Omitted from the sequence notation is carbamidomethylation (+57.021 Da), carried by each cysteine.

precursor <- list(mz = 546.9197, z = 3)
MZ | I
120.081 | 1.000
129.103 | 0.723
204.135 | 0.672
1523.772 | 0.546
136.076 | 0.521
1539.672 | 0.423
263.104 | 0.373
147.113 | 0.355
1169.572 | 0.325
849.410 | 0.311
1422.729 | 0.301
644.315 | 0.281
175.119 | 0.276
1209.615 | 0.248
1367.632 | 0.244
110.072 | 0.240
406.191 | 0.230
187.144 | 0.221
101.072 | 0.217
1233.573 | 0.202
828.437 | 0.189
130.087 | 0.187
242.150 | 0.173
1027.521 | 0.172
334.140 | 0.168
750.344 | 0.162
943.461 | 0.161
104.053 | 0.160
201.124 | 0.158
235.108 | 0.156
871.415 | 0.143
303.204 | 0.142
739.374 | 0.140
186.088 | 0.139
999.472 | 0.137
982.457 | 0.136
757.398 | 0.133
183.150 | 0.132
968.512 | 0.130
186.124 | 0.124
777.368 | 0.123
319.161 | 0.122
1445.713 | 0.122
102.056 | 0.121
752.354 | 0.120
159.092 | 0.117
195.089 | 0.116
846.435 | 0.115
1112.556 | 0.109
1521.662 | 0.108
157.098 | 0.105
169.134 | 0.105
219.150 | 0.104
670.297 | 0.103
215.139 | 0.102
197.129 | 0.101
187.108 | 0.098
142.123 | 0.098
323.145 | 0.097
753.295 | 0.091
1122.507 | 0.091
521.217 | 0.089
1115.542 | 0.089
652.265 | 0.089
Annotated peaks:
y1	147.113
y2	204.135
y3	319.161
y4	406.191
y5	521.217
y6	652.265
y7	753.295
y12	1367.632
y14	1539.672
b2	157.098
b7	739.374
b11	1233.573
y1-NH3	130.087
y2-H2O	186.124
y2-NH3	187.108
y4-NH3^2	195.089
y14-H2O	1521.662
a2	129.103
immonium M	104.053
immonium F	120.081
Hits:
#1 VGDDRPVFTMDSN[Deamidated]GK (99%)
Modified residues: deamidation on N13 | Precursor mass error: +1.1 ppm | Bonds covered: 11 of 14 | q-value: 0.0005 | Source protein: Coatomer subunit beta' (36E18.25, Q586P1) | Protein positions: 299-313 | Observed mass: 1637.737 Da

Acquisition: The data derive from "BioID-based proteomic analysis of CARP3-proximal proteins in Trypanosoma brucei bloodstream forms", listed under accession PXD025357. Sample origin: Trypanosoma brucei. Conditions of this sample: material: cells; time: bloodstream form. The digesting enzyme was trypsin. Instrument used: Q Exactive. Processing: isotope clusters collapsed and converted to charge 1; other peaks left as measured.